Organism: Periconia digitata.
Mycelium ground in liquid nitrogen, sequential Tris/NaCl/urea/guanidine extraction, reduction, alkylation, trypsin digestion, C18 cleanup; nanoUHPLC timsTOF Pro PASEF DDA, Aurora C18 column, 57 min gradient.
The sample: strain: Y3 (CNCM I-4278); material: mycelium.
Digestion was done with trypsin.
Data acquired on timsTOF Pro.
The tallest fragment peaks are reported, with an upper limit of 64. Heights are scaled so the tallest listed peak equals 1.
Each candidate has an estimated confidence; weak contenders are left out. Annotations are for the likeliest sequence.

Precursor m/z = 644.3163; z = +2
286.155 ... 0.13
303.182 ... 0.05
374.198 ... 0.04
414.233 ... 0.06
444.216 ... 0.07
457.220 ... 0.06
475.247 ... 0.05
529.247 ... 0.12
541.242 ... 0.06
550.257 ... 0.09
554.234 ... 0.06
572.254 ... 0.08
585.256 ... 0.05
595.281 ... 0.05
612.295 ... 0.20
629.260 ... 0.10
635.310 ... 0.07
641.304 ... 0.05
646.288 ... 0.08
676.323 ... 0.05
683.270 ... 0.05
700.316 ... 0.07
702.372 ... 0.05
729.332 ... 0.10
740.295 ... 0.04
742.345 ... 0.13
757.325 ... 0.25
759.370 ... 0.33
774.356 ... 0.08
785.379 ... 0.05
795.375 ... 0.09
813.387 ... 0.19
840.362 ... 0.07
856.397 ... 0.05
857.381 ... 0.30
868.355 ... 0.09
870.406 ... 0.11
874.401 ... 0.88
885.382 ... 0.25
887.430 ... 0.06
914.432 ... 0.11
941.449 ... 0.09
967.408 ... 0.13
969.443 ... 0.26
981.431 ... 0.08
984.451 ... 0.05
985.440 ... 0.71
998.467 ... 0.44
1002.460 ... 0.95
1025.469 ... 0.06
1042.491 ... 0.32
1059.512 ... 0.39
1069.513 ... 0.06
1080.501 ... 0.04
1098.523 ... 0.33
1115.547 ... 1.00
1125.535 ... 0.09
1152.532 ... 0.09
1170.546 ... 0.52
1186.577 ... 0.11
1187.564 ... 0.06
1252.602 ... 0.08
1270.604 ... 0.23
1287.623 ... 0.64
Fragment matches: y4 374.198; b4 414.233; internal FHTA 457.220; y5 475.247; y6-NH3 595.281; prec-H2O^2 635.310; b6 676.323; y7-NH3 742.345; y7 759.370; b7-H2O 795.375; b7 813.387; y8-H2O 856.397; y8-NH3 857.381; y8 874.401; b8 914.432; y9-H2O 984.451; y9-NH3 985.440; y9 1002.460; b10-NH3 1025.469; b10 1042.491; y10-NH3 1098.523; y10 1115.547; b11-H2O 1152.532; b11 1170.546; y11 1186.577; prec 1287.623
Proposed peptide: TALQDFHTAGQV (99%)
Chemical formula: C56H86N16O19
Precursor error: -5.8 ppm
Explained intensity: 62%
Precursor neutral mass: 1286.618 Da
Stretches of unproven order: A9-G10